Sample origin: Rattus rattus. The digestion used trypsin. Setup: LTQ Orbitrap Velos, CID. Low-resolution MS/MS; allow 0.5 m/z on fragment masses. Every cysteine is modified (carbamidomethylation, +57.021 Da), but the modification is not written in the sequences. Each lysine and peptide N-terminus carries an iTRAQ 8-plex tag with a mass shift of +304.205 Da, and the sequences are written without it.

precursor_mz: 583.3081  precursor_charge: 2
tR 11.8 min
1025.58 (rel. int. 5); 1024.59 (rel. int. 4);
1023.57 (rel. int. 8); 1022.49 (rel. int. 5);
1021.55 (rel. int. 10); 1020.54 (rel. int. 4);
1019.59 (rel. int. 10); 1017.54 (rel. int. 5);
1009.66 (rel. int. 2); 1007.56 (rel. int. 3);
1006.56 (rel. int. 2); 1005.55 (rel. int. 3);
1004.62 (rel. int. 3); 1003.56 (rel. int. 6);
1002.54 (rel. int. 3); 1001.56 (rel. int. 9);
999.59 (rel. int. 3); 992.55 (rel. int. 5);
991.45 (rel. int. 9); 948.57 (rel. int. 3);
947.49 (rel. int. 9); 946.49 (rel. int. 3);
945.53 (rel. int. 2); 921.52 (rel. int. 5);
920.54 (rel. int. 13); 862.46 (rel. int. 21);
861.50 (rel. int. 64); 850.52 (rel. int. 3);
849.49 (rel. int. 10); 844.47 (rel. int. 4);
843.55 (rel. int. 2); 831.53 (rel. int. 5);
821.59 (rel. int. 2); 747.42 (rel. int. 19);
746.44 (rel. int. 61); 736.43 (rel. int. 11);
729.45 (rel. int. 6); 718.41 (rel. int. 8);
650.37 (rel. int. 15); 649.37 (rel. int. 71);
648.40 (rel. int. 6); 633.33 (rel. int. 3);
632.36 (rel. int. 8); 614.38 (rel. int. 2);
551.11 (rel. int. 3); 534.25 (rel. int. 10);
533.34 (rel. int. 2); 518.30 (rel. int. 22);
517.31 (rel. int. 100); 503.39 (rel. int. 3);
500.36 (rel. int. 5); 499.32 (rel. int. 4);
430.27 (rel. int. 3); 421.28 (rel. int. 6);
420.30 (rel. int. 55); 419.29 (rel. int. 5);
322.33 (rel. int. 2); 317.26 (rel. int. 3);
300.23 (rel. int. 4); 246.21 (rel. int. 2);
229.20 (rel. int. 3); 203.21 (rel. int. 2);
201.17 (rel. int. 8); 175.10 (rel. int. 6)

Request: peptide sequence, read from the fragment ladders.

With m/z 583.3081 and charge 2+, the precursor has a neutral mass of 1164.602 Da.

y ladder from the C-terminus, baseline water + proton = 19.018:
y1 175.10: +156.08 = R
y2 246.21: +71.11 = A
y3 317.26: +71.05 = A
y4 430.27: +113.01 = L/I
y5 517.31: +87.04 = S
y7 746.44: +229.13 = possibly D + N, or Q + T (order not shown)
Remaining mass between the last y ion and MH+: 419.17 = D with the terminal +304.21

Take a proton (1.007) as the start and read the b series from the N-terminus:
b1 420.30: +419.29 = D with the terminal +304.21
b2 534.25: +113.95 = N
b3 649.37: +115.12 = D
b4 736.43: +87.06 = S
b5 849.49: +113.06 = L/I
b6 920.54: +71.05 = A
b7 991.45: +70.91 = A
End of the b ladder to MH+ - H2O: 156.15 = R

The spectrum is assigned to DNDSLAAR, calculated mass 1164.604 Da. Telling L from I takes more than these masses.

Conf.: 0.99
Matched peaks: 175.10 is y1 +R; 246.21 is y2 +A; 317.26 is y3 +A; 430.27 is y4 +L; 517.31 is y5 +S; 746.44 is y7 +ND; 420.30 is b1 +D; 534.25 is b2 +N; 649.37 is b3 +D; 736.43 is b4 +S; 849.49 is b5 +L; 920.54 is b6 +A; 991.45 is b7 +A; 229.20 is y2-NH3; 300.23 is y3-NH3; 499.32 is y5-H2O; 500.36 is y5-NH3; 614.38 is y6-H2O; 729.45 is y7-NH3; 718.41 is b4-H2O; 831.53 is b5-H2O; 421.28 is b1 isotope; 518.30 is y5 isotope; 650.37 is b3 isotope; 747.42 is y7 isotope; 850.52 is b5 isotope; 921.52 is b6 isotope; 992.55 is b7 isotope